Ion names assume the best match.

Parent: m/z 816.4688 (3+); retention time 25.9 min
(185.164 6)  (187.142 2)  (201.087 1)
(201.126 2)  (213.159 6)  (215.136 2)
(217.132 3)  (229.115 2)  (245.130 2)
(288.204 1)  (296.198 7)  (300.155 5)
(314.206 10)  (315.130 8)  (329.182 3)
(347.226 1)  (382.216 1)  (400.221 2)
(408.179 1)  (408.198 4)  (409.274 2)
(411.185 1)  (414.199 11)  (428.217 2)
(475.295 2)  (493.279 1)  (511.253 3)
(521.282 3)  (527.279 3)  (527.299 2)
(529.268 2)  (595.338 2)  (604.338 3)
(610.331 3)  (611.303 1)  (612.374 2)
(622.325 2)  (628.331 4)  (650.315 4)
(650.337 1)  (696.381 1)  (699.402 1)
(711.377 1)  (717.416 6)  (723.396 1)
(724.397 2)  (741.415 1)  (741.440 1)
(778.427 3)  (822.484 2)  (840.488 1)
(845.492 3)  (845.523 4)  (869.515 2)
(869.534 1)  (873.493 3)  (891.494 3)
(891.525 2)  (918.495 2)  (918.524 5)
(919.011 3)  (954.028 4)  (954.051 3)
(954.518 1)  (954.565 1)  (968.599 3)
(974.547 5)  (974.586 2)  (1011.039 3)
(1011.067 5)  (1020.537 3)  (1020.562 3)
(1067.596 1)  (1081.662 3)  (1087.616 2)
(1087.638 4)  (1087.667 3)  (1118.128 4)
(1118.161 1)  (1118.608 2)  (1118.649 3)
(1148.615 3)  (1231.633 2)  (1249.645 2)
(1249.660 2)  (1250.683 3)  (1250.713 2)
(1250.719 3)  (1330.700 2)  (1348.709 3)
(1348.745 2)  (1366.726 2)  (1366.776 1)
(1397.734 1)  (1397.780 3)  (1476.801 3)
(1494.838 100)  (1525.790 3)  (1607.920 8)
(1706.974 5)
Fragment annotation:
347.226,y3 +TVK
475.295,y4 +Q
604.338,y5 +E
717.416,y6 +L
845.523,y7 +K
974.547,y8 +E
1087.638,y9 +L
1250.713,y10 +Y
1397.780,y11 +F
1494.838,y12 +P
1607.920,y13 +I
1706.974,y14 +V
918.524,y15++ +E
954.028,y16++ +A
1011.039,y17++ +N
1067.596,y18++ +L
1118.128,y19++ +T
213.159,b2 +LV
314.206,b3 +T
612.374,b6 +LNA
741.415,b7 +E
840.488,b8 +V
699.402,y6-H2O
1476.801,y12-H2O
845.492,y14-NH3++
296.198,b3-H2O
409.274,b4-H2O
595.338,b6-NH3
723.396,b7-H2O
724.397,b7-NH3
822.484,b8-H2O
185.164,a2
201.087,internal AE
201.126,internal VT
217.132,internal PF-CO
245.130,internal PF
300.155,internal AEV
315.130,internal NAE
329.182,internal TLN
400.221,internal TLNA
414.199,internal NAEV
428.217,internal LNAE
521.282,internal IPFY
Match: LVTLNAEVIPFYLEKLEQTVK
Assignment confidence: firm
Calculated mass: 2446.3723 Da
Error: +5.0 ppm
Observed mass: 2446.385 Da
Order not fixed by the main ion series: L1-V2, T19-K21

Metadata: Enzyme: trypsin. The measurements were made on Q Exactive HF.